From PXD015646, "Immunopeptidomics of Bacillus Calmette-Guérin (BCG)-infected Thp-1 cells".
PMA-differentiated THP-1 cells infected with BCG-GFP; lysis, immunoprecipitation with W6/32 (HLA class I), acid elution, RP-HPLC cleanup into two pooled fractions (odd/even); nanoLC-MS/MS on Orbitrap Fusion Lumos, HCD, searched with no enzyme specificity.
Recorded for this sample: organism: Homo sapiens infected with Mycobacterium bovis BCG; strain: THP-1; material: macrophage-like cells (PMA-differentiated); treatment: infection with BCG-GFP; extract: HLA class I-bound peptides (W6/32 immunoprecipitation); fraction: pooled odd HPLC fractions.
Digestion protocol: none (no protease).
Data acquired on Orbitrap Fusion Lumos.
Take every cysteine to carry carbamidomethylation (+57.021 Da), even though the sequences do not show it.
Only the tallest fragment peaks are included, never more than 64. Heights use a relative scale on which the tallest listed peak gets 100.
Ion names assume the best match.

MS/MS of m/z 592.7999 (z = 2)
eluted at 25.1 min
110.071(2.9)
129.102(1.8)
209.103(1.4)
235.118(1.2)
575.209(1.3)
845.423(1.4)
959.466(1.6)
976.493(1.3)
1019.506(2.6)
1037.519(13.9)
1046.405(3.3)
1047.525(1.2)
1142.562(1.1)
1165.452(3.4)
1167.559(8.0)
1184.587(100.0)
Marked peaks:
immonium H: 110.071
b2: 209.103
y7-NH3: 845.423
y8-NH3: 959.466
y8: 976.493
b9: 1019.506
y9: 1047.525
precursor: 1184.587
Assignment: HANPSERARF
Certainty: strong
Modifications: none | Theoretical neutral mass: 1183.5847 Da | Intensity explained: 77% | Source protein: Coatomer subunit beta (COPB1, P53618) | Protein positions: 236-245 | Measured neutral mass: 1183.585 Da | Residues the ladder does not order: N3-R9